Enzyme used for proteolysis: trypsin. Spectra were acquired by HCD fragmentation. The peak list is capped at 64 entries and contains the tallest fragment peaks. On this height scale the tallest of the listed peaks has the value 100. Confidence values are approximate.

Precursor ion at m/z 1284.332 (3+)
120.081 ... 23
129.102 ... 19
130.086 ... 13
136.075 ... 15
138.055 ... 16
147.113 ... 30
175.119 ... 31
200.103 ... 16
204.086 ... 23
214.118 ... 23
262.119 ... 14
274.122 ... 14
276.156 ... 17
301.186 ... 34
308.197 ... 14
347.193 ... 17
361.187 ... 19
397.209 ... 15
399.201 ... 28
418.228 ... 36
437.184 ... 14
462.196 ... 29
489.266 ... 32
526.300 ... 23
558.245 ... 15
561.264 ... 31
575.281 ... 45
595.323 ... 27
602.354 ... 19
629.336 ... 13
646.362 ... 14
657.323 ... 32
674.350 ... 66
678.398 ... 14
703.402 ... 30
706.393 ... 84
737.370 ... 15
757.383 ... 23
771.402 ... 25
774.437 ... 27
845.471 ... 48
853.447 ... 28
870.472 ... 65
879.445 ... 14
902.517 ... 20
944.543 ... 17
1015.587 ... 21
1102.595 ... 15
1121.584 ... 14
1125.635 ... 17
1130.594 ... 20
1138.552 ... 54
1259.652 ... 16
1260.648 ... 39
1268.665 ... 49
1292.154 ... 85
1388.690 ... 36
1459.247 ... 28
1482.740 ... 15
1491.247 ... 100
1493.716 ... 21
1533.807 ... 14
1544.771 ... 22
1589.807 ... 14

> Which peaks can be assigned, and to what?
{"y30²⁺": 1491.247, "y26²⁺": 1292.154, "b6": 674.350, "b8": 870.472, "y23²⁺": 1138.552, "b12": 1268.665, "y9": 845.471, "y14": 1388.690, "y4": 418.228, "b6-NH3": 657.323, "y5": 489.266, "b5": 561.264, "y7": 703.402, "y1": 147.113, "int(NFAE)": 462.196, "y30-CH4SO²⁺": 1459.247, "int(PPGF)": 399.201, "b8-NH3": 853.447, "y8": 774.437, "int(PVPPGF)": 595.323, "b7": 771.402, "b2": 214.118, "imm F": 120.081, "y16": 1544.771, "y11": 1015.587, "y12": 1130.594, "b3": 361.187, "y1-H2O": 129.102, "y6": 602.354, "y2": 276.156, "y10": 944.543, "y3": 347.193, "y13": 1259.652, "y30-NH3²⁺": 1482.740, "int(PGLE)": 397.209, "b11": 1121.584, "int(PPI)": 308.197, "int(NF)": 262.119, "y1-NH3": 130.086}

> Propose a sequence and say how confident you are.
VNFAELPVPPGFPPIPGLESTM[Oxidation]GVEEDAVAATLAAAEK
ID confidence: highly likely, 90%

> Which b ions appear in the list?
b2, b3, b5, b6, b7, b8, b11 and b12.